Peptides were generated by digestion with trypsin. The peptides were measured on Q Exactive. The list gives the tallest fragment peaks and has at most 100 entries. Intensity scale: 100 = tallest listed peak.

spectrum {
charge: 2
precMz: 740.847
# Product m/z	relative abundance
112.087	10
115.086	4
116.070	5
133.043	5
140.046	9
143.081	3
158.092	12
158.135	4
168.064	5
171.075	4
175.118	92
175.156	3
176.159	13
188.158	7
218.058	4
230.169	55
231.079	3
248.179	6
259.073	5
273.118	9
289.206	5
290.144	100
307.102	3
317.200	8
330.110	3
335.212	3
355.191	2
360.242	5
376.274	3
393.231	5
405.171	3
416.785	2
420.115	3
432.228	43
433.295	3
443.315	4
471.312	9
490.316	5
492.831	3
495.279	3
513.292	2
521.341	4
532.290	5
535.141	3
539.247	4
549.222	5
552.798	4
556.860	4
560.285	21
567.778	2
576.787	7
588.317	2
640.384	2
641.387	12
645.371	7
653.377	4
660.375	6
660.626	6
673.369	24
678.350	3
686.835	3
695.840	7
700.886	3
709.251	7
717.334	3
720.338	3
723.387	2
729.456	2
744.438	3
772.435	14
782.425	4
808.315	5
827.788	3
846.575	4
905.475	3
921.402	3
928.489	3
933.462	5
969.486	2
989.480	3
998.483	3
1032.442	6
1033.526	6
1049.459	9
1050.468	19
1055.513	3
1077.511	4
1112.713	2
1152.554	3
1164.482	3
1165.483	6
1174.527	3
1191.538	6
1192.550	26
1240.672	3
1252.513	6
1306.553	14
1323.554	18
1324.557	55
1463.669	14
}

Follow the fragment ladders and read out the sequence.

The precursor ion at m/z 740.847 carries charge 2+, so its neutral mass is 1479.679 Da.

y series, read from the C-terminus, starting from water plus a proton (19.018):
y1 175.118: +156.100 = R
y2 290.144: +115.026 = D
y3 405.171: +115.027 = D
y5 549.222: +144.051 = possibly G + S
y6 709.251: +160.029 = C(+57.02)
y7 808.315: +99.064 = V
y8 921.402: +113.087 = L/I
y9 1049.459: +128.057 = Q
y10 1164.482: +115.023 = D
Step from the last y ion to MH+: 316.20 = S with the terminal +229.16

The b-ion series, read from the N-terminus, with a start of 1.007 (one proton):
b1 317.200: +316.193 = S with the terminal +229.16
b2 432.228: +115.028 = D
b3 560.285: +128.057 = Q
b4 673.369: +113.084 = L/I
b5 772.435: +99.066 = V
b7 989.480: +217.045 = possibly C(+57.02) + G
b9 1191.538: +202.058 = possibly A + M, or D + S
b10 1306.553: +115.015 = D
The whole peptide (MH+ - H2O) lies 156.12 above the last b ion, matching R

Joining the ladders at b 989.480 and y 549.222: 57.01 = G
Joining the ladders at b 989.480 and y 405.171: 87.04 = S

matched_peptide = [TMT6plex]-SDQLVC[Carbamidomethyl]GSDDR; calculated_mass = 1479.683 Da. The mass differences alone cannot distinguish L from I.

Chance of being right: 0.99
Assignments: 175.118 [y1]; 290.144 [y2]; 405.171 [y3]; 549.222 [y5]; 709.251 [y6]; 808.315 [y7]; 921.402 [y8]; 1049.459 [y9]; 1164.482 [y10]; 317.200 [b1]; 432.228 [b2]; 560.285 [b3]; 673.369 [b4]; 772.435 [b5]; 989.480 [b7]; 1191.538 [b9]; 1306.553 [b10]; 158.092 [y1-NH3]; 273.118 [y2-NH3]; 1032.442 [y9-NH3]; 1174.527 [b9-NH3]; 289.206 [a1]; 532.290 [a3]; 645.371 [a4]; 744.438 [a5]; 218.058 [int C[Carbamidomethyl]G]; 420.115 [int C[Carbamidomethyl]GSD]; 112.087 [imm. R-NH3]; 133.043 [imm. C(cam)]; 230.169 [intact tag]